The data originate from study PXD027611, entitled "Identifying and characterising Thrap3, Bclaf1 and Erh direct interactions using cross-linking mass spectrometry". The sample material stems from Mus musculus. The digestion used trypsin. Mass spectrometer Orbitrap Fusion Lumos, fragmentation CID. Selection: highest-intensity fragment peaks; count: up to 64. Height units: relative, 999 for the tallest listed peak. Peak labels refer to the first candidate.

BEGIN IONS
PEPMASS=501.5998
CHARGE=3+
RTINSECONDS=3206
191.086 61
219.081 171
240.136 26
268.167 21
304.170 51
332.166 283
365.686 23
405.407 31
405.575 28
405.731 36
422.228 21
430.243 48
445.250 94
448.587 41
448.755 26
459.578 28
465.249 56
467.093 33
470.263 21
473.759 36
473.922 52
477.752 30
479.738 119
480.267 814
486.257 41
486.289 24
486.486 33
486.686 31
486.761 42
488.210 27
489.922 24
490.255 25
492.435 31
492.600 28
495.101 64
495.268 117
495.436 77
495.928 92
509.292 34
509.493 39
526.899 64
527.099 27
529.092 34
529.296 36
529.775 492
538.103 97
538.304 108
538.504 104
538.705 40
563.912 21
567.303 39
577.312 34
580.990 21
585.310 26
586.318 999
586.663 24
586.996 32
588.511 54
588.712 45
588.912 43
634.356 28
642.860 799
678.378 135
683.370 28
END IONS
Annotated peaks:
191.086: a2
219.081: b2
268.167: b3-64
304.170: a3
332.166: b3
365.686: y6^2
422.228: y7^2
430.243: y4
445.250: b4
480.267: precursor-64^3
486.257: y8^2
495.928: precursor-17^3
529.775: y9^2
567.303: y5
577.312: y10-18^2
586.318: y10^2
642.860: y11^2
678.378: y12^2
Top candidate: M(ox)ALLSQLYHSPAR
ID confidence: firm
PTMs: oxidation on M1
Elemental formula: C66H107N19O19S
Monoisotopic mass: 1501.7711 Da
Precursor error: +4.3 ppm
Matched intensity: 68%
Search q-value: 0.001
Protein: ELAV-like protein 1 (Elavl1, P70372)
Measured neutral mass: 1501.778 Da
Peptide ends: one end was not made by the enzyme
Order not shown by the fragments: S10-R13